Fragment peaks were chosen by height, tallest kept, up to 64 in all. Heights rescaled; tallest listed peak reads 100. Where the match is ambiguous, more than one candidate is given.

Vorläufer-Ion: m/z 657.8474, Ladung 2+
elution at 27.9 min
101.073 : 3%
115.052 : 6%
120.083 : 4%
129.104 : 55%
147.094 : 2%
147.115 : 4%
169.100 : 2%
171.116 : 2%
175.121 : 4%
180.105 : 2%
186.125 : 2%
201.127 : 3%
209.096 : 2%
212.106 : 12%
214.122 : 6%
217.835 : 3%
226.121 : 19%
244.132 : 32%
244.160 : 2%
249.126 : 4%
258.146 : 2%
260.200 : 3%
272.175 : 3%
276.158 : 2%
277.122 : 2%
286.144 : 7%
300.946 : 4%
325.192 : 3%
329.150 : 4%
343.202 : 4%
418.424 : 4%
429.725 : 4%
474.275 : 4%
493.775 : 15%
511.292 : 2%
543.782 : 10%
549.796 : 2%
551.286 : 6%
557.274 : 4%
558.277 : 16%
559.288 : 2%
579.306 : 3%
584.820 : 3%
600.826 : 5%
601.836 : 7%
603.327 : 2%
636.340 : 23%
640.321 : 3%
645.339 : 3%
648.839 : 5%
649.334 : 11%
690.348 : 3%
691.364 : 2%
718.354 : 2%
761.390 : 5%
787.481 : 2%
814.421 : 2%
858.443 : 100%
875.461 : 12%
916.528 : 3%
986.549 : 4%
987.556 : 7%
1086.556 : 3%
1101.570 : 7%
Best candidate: [+43.0058]-AVDKPASETTPR (strong, 85%)
Elemental formula: C54H91N17O21
Theoretical neutral mass: 1313.6575 Da
Precursor mass error: +17.3 ppm
Precursor neutral mass: 1313.680 Da
Fragment annotation:
mz,ion
115.052,b1
175.121,y1
186.125,a2
214.122,b2
272.175,y2
329.150,b3
343.202,internal VDK
429.725,y8(2+)
474.275,y4
493.775,y9(2+)
551.286,y10(2+)
600.826,y11(2+)
648.839,p-18(2+)
649.334,p-17(2+)
690.348,y6
761.390,y7
858.443,y8
986.549,y9
1101.570,y10

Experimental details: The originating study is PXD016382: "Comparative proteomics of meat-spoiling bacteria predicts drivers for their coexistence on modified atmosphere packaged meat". Recorded for this sample: material: bacterial cells; medium: meat simulation medium; time: exponential growth phase. Digestion was done with trypsin. MS/MS on Q Exactive HF-X, fragmentation by HCD.